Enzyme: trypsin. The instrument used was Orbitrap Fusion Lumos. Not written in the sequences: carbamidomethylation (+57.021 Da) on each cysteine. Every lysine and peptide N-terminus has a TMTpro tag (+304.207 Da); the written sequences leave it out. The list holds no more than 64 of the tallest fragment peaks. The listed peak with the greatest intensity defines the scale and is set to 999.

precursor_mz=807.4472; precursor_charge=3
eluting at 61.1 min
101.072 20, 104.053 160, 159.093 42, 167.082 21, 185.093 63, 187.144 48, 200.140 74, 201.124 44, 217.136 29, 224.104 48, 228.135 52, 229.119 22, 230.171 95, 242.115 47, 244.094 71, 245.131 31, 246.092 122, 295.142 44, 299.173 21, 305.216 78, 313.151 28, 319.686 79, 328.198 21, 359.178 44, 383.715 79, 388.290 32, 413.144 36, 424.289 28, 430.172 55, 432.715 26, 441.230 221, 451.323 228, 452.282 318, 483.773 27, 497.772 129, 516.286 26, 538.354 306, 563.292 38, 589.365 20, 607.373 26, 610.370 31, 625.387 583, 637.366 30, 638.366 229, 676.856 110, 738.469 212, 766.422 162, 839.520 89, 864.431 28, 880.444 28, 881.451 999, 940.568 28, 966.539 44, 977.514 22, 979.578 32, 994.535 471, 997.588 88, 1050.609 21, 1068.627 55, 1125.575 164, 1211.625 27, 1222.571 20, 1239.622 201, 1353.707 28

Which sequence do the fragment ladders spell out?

With m/z 807.4472 and charge 3+, the precursor has a neutral mass of 2419.320 Da.

The y-ion series, read from the C-terminus, with a start of 19.018 (water plus a proton):
y1 451.323: +432.305 = K(+304.21)
y2 538.354: +87.031 = S
y3 625.387: +87.033 = S
y4 738.469: +113.082 = L/I
y5 839.520: +101.051 = T
y6 940.568: +101.048 = T
y7 997.588: +57.020 = G
y8 1068.627: +71.039 = A
Between the last y ion and the whole peptide (MH+): 1351.70 = a gap, left open

The b series goes from the N-terminus, and its starting value is a proton (1.007):
b1 452.282: +451.275 = F with the terminal +304.21
b2 638.366: +186.084 = W
b3 766.422: +128.056 = Q
b4 881.451: +115.029 = D
b5 994.535: +113.084 = L/I
b6 1125.575: +131.040 = M
b7 1239.622: +114.047 = N

Between the cleavages of b 1239.622 and y 1068.627, by the precursor mass: 113.09 = L/I

We match the spectrum to FWQDLMNIAGTTLSSK, calculated mass 2419.307 Da. The steps do not tell L from I, so the letters chosen there are not shown by the ladders.

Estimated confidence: 0.99
Peak identities:
  451.323 y1+
  538.354 y2+
  625.387 y3+
  738.469 y4+
  839.520 y5+
  940.568 y6+
  997.588 y7+
  1068.627 y8+
  452.282 b1+
  638.366 b2+
  766.422 b3+
  881.451 b4+
  994.535 b5+
  1125.575 b6+
  1239.622 b7+
  607.373 y3-H2O+
  979.578 y7-H2O+
  1050.609 y8-H2O+
  864.431 b4-NH3+
  977.514 b5-NH3+
  424.289 a1+
  610.370 a2+
  966.539 a5+
  1211.625 a7+
  200.140 internal NI-CO
  201.124 internal LS
  217.136 internal LM-CO
  228.135 internal NI
  229.119 internal DL
  244.094 internal QD
  245.131 internal LM
  246.092 internal MN
  299.173 internal NIA
  359.178 internal LMN
  430.172 internal WQD
  101.072 Imm-Q
  104.053 Imm-M
  159.093 Imm-W
  305.216 intact tag